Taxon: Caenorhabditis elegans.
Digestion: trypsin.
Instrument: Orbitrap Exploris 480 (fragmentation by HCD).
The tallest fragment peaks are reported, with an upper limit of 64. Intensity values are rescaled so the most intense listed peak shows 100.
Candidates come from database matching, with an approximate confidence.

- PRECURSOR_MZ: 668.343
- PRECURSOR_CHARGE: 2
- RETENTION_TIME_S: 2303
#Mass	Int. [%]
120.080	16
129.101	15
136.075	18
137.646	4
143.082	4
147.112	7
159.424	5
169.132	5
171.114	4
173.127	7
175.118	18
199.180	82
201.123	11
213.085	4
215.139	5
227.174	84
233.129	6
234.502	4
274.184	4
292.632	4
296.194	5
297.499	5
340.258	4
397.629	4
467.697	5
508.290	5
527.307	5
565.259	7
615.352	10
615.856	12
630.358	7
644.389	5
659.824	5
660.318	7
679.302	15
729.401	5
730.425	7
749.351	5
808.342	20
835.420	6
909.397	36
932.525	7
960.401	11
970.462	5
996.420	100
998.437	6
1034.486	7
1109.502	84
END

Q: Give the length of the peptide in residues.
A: The peptide is 11 residues long.

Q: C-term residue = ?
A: R, that is, arginine.

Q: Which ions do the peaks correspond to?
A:
175.12 y1 +R
274.18 y2 +V
565.26 y4 +C(+57.02)M
679.30 y5 +N
808.34 y6 +E
909.40 y7 +T
996.42 y8 +S
1109.50 y9 +L
227.17 b2 +LL
340.26 b3 +L
199.18 a2
659.82 precursor-NH3^2
173.13 internal LS-CO
201.12 internal LS

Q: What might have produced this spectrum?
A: LLLSTENC(+57.02)MVR (prob. 0.99)

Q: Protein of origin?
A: Deoxyhypusine hydroxylase (dohh-1, Q17949), residues 234 to 244.

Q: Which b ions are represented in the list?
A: b2 and b3.

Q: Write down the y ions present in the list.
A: y1, y2, y4, y5, y6, y7, y8 and y9.

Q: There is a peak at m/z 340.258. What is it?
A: The peak at m/z 340.258 comes from b3, that is, the first 3 residues (LLL), charge 1+.